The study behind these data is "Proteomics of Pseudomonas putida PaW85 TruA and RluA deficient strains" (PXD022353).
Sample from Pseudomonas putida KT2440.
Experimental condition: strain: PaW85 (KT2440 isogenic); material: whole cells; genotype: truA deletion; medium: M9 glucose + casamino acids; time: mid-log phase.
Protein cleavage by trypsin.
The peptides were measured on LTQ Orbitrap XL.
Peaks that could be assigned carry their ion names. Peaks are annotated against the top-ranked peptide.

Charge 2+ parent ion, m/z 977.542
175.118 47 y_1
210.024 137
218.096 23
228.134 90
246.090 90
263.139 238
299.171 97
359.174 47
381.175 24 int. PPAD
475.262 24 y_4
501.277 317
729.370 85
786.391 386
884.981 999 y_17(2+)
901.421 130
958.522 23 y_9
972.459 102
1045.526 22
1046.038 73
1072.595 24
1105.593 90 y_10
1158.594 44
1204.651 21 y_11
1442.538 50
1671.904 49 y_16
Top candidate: GKPPADALVFAIAIDSNVR
Probability: 90%
Mods: none; Formula: C88H144N24O26; Monoisotopic mass: 1953.0684 Da; Explained intensity: 40%; Cleavages seen: 7 of 18; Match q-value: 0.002; Source protein: Dipeptide ABC transporter-periplasmic binding protein (dppA-I, Q88PG8); Protein's organism: Pseudomonas putida